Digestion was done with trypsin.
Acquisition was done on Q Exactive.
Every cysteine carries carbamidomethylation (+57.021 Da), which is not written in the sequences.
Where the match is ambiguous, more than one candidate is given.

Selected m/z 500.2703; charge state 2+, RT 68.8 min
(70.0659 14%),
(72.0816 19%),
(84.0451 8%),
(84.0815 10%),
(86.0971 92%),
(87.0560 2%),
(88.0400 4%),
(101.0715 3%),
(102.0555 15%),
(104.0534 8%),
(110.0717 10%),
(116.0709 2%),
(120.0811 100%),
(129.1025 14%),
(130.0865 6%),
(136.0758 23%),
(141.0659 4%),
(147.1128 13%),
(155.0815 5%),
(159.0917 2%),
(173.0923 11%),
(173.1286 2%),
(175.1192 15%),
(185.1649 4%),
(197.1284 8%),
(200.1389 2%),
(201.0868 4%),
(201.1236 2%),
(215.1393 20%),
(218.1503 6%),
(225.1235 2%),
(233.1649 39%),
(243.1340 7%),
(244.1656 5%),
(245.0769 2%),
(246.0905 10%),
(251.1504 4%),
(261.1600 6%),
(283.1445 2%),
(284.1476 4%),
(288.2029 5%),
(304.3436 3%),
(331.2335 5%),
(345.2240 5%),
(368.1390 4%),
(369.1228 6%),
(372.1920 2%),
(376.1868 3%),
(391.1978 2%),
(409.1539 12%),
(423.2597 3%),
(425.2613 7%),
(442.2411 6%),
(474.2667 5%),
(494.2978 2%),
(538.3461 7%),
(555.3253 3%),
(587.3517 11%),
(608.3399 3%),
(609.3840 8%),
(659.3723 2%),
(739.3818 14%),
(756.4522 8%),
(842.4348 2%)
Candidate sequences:
1) FIMNYLAK | 0.99
Modifications: none
Error: +0.1 ppm
Share of listed intensity explained: 59%
Bond coverage: 6 of 7
Neutral mass: 998.526 Da
Fragment ions: {"immonium K-NH3": 84.0815, "immonium L/I": 86.0971, "immonium N": 87.0560, "immonium M": 104.0534, "immonium F": 120.0811, "y1-H2O+": 129.1025, "y1-NH3+": 130.0865, "immonium Y": 136.0758, "y1+": 147.1128, "y2-H2O+": 200.1389, "y2-NH3+": 201.1236, "y2+": 218.1503, "a2+": 233.1649, "int. MN": 246.0905, "b2+": 261.1600, "y3+": 331.2335, "int. NYL": 391.1978, "int. MNY": 409.1539, "y4+": 494.2978, "y5+": 608.3399, "y6+": 739.3818}
Probable co-eluting peptide: RVGEIASELEELR, charge 3, m/z 500.94; its peaks: y1+ 175.1192, y2+ 288.2029, b4+ 442.2411, b5+ 555.3253, y5+ 659.3723, b8+ 842.4348